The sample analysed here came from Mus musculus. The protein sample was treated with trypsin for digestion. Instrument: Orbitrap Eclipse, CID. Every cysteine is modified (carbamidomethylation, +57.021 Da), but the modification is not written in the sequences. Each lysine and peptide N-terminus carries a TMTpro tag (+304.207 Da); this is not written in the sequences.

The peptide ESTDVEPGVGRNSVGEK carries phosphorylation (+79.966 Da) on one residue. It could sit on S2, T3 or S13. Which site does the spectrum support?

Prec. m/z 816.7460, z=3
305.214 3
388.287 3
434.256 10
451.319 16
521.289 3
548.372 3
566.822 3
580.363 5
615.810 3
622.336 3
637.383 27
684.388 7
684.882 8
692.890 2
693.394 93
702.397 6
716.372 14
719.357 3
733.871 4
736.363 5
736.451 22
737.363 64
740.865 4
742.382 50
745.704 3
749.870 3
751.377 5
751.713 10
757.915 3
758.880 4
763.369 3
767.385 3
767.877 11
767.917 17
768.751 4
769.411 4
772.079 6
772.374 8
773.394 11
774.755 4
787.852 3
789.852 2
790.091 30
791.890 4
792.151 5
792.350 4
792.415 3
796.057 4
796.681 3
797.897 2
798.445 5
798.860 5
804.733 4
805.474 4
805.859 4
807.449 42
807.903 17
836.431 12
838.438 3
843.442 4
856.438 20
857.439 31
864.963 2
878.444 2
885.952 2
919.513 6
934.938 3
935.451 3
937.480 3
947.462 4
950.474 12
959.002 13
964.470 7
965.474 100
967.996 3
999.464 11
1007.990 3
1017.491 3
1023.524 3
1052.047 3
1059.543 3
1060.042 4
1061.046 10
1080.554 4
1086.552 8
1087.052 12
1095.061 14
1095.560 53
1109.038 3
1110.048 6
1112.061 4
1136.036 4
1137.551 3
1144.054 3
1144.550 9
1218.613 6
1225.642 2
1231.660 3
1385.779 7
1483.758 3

b4 at 737.363, y11²⁺ at 742.382 and b6 at 965.474 can be explained by S13 but not by T3. Ion evidence (b4 at 737.363, y11²⁺ at 742.382 and b6 at 965.474) fits S13, not S2. The site of modification is S13; the peptide is ESTDVEPGVGRNS[Phospho]VGEK.

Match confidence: confident, 99%
Peak annotations:
m/z 965.474: b6
m/z 693.394: y11-H3PO4²⁺
m/z 737.363: b4
m/z 742.382: y11²⁺
m/z 807.449: y13-H3PO4²⁺
m/z 857.439: b14-H3PO4²⁺
m/z 637.383: y3
m/z 736.451: y4
m/z 856.438: y13²⁺
m/z 807.903: b13-H3PO4²⁺
m/z 451.319: y1
m/z 716.372: b11²⁺
m/z 959.002: y16-H3PO4²⁺
m/z 950.474: b16-H3PO4²⁺
m/z 836.431: b5
m/z 773.394: b12²⁺
m/z 999.464: b16²⁺
m/z 434.256: b1
m/z 1385.779: y11-H3PO4
m/z 964.470: y15²⁺
m/z 1218.613: b9
m/z 919.513: y6-H3PO4
m/z 580.363: y2
m/z 805.474: y5-H3PO4
m/z 733.871: y11-NH3²⁺
m/z 947.462: b6-H2O
m/z 615.810: y8²⁺
m/z 521.289: b2
m/z 934.938: b15²⁺
m/z 1007.990: y16²⁺
m/z 1017.491: y6
m/z 566.822: y8-H3PO4²⁺
m/z 305.214: intact tag
m/z 937.480: a6
m/z 719.357: b4-H2O
m/z 757.915: y12-H3PO4²⁺
m/z 622.336: b3
m/z 1483.758: y11
m/z 864.963: y14-H3PO4²⁺
m/z 885.952: b15-H3PO4²⁺
m/z 797.897: y12-H2O²⁺